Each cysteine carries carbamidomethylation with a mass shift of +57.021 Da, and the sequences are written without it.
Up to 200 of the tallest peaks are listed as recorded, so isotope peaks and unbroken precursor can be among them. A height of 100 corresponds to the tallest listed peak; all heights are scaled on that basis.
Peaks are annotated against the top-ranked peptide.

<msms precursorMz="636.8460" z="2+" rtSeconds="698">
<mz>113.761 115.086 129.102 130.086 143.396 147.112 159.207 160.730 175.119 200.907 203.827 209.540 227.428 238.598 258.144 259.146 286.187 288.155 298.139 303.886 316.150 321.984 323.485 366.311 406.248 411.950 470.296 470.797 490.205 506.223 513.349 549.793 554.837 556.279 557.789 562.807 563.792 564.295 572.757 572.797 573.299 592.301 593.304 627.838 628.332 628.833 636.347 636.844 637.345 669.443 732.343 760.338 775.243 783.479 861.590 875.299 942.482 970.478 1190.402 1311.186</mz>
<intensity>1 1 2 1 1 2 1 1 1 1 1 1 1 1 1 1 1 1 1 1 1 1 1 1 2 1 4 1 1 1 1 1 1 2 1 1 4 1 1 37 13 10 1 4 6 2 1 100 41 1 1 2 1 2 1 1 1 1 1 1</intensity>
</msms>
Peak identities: y1 147.112, y4 513.349, y6 669.443, y8 783.479, y9++ 470.296, b4 490.205, b8 760.338, b10 970.478, b11++ 563.792, y1-H2O 129.102, y1-NH3 130.086, y2-NH3 286.187, y11-NH3++ 562.807, a8 732.343, a10 942.482, p-H2O++ 627.838, p-NH3++ 628.332, p++ 636.844, y9++ isotope 470.797, b11++ isotope 564.295, p-NH3++ isotope 628.833, p++ isotope 637.345
Sequence: MSDRGGGVPLRK
Conf.: 0.99
Mods: none
Molecular formula: C52H93N19O16S
Matched intensity: 69%
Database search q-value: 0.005
Order not fixed by the main ion series: M1-D3, G7-V8, P9-L10

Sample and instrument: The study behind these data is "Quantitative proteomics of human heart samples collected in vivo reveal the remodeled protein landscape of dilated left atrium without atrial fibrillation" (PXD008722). Taxonomy: Homo sapiens. Recorded for this sample: material: right atrium biopsy; clinical group: mitral valve regurgitation; fraction: 5. Protease for the digest: trypsin. How were the spectra acquired? On Q Exactive, using HCD.